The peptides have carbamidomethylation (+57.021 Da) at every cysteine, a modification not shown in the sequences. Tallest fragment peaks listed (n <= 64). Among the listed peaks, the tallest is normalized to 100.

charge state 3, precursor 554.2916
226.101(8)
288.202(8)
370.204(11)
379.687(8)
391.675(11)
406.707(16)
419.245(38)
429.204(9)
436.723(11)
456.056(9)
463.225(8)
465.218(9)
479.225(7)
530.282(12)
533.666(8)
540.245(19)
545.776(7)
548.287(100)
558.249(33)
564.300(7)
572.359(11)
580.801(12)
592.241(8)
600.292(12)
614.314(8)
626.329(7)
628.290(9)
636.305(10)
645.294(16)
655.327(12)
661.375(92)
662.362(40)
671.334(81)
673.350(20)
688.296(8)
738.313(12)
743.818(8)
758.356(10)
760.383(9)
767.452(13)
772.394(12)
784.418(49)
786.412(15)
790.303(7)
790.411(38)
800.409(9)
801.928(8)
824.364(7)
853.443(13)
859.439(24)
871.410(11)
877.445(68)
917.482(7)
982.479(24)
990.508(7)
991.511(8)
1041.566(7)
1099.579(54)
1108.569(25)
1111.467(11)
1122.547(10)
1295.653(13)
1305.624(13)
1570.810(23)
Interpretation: ADNKEILSELEMIR
Probability: 99%
Mods: none
Elemental formula: C70H121N19O25S
Cleavages seen: 9 of 13
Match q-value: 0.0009
Protein match: L,D-transpeptidase catalytic domain (SAMN05444388_104386, A0A1M5N2Y1)
Position in protein: 21-34
Species: Flavobacterium johnsoniae
Neutral mass: 1659.853 Da
Specificity: one end was not made by the enzyme
Fragment matches:
y2	288.202
y3	419.245
y4	548.287
y5	661.375
y6	790.411
y7	877.445
b4	429.204
b5	558.249
b6	671.334
b7	784.418
y4-H2O	530.282
y6-H2O	772.394
y7-H2O	859.439
y13-H2O^2	786.412
b5-H2O	540.245
b8-H2O	853.443
b9-H2O	982.479

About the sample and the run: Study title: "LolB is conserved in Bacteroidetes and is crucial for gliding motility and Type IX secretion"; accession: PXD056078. Organism: Flavobacterium johnsoniae. Digestion protease: trypsin. The measurements were made on timsTOF Pro.